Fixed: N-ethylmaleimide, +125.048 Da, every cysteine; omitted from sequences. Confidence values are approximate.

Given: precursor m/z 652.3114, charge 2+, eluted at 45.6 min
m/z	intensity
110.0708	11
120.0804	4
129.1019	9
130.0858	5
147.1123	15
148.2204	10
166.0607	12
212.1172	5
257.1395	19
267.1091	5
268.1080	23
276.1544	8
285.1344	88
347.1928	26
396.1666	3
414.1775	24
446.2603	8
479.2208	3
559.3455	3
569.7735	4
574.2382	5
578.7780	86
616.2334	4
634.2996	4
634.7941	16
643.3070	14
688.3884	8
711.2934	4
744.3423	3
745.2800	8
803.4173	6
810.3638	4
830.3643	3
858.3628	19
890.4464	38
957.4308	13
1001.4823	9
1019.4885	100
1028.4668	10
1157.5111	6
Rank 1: FHESDELVAEK
Probability: 0.99
Close rivals: none
Modifications: none
Chemical formula: C57H86N14O21
Calculated mass: 1302.6092 Da
Bonds covered: 10 of 10
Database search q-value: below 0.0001
Specificity: one end was not made by the enzyme
Annotated peaks: imm H (110.0708) | imm F (120.0804) | y1-H2O (129.1019) | y1-NH3 (130.0858) | y1 (147.1123) | a2 (257.1395) | int. HE (267.1091) | y2 (276.1544) | b2 (285.1344) | y3 (347.1928) | b3-H2O (396.1666) | b3 (414.1775) | y4 (446.2603) | b8^2+ (479.2208) | y5 (559.3455) | y10-H2O^2+ (569.7735) | y10^2+ (578.7780) | b5 (616.2334) | p-H2O^2+ (643.3070) | y6 (688.3884) | b6 (745.2800) | y7 (803.4173) | a7 (830.3643) | b7 (858.3628) | y8 (890.4464) | b8 (957.4308) | y9-H2O (1001.4823) | y9 (1019.4885) | b9 (1028.4668) | b10 (1157.5111)

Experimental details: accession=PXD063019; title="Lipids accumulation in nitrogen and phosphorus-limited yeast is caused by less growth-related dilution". Species listed for the study: Yarrowia lipolytica and Rhodotorula toruloides. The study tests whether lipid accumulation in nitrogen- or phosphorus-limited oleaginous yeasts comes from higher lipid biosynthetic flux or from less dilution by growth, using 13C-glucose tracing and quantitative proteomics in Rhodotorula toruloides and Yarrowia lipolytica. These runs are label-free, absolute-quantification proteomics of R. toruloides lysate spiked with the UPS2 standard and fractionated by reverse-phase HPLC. Recorded for this sample: strain: IFO0880; material: cells; method: label-free data-dependent acquisition, Orbitrap Fusion Lumos. The proteins underwent trypsin digestion. Fragmentation mode: HCD.